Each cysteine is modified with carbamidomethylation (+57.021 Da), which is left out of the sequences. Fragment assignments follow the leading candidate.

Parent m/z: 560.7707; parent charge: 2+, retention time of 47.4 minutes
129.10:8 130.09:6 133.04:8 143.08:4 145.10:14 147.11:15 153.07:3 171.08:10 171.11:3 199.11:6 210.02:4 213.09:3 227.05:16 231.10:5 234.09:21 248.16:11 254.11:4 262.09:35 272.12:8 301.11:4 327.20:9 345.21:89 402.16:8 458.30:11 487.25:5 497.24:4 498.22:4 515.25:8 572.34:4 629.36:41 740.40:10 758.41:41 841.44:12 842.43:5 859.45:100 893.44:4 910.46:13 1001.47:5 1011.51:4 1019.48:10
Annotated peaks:
147.11 y(1)
248.16 y(2)
345.21 y(3)
458.30 y(4)
572.34 y(5)
629.36 y(6)
758.41 y(7)
859.45 y(8)
1019.48 y(9)
262.09 b(2)
129.10 y(1)-H2O
130.09 y(1)-NH3
327.20 y(3)-H2O
740.40 y(7)-H2O
841.44 y(8)-H2O
842.43 y(8)-NH3
1001.47 y(9)-H2O
234.09 a(2)
171.11 internal PT-CO
199.11 internal PT
213.09 internal TE-H2O
231.10 internal TE
301.11 internal EGN
402.16 internal TEGN
133.04 C(cam) immonium
Call: TCTEGNLPTK
Confidence in the match: 0.99
Calculated mass: 1119.5230 Da
Precursor mass error: +3.4 ppm
Backbone bonds with an ion: 9 of 9
Protein: PilA1 (pilA1, B6SE73)
Observed mass: 1119.527 Da
Cleavage: one end was not made by the enzyme
Residues whose order the peaks leave open: none

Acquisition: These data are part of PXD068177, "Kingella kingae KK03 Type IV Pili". Sample: Kingella kingae PYKK081. Cleaved with trypsin. Spectrometer: Orbitrap Exploris 480.